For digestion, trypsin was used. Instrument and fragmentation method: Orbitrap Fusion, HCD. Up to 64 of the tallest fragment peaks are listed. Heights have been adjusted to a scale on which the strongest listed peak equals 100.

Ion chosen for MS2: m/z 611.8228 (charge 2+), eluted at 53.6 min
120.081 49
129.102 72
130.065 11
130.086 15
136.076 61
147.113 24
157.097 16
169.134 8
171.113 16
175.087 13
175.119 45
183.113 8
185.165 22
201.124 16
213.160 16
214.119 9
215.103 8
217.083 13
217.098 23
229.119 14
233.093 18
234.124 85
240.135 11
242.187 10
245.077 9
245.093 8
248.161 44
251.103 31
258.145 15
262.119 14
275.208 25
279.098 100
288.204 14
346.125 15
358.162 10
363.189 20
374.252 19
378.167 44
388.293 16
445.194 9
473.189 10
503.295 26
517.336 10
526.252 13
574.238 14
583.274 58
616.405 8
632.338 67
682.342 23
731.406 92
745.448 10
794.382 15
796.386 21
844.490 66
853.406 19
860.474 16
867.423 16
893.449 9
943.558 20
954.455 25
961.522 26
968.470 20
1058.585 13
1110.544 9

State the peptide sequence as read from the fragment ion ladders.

For precursor m/z 611.8228 and charge 2+: neutral mass 1221.631 Da.

The y-ion series, read from the C-terminus, with a start of 19.018 (water plus a proton):
y1 147.113: +128.095 = K
y2 275.208: +128.095 = K
y3 388.293: +113.085 = L/I
y4 517.336: +129.043 = E
y5 616.405: +99.069 = V
y6 745.448: +129.043 = E
y7 860.474: +115.026 = D
y8 961.522: +101.048 = T
Subtracting the last y ion from MH+: 261.12 = possibly F + N

Reading, N- to C-terminus: (261.12 Da)TDEVELKK (unresolved stretches are given as masses). L = Leu or Ile.

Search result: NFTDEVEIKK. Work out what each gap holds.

261.12 Da is NF, whose residues add up to 261.111.
Peptide mass: 1221.624 Da (calculated).

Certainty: near certain
Identified fragments: immonium F 120.081 | y1-H2O 129.102 | y1-NH3 130.086 | y1 147.113 | a2 234.124 | b2-NH3 245.093 | b2 262.119 | y2 275.208 | y3 388.293 | y4 517.336 | y5 616.405 | y6 745.448 | y7 860.474 | y8 961.522
Probable second peptide in the scan: YDVLVEEAKR [z=2] - y1 175.119 | b2 279.098 | y3 374.252 | b3 378.167 | y4 503.295 | y5 632.338 | y6 731.406 | y7 844.490 | y8 943.558 | y9 1058.585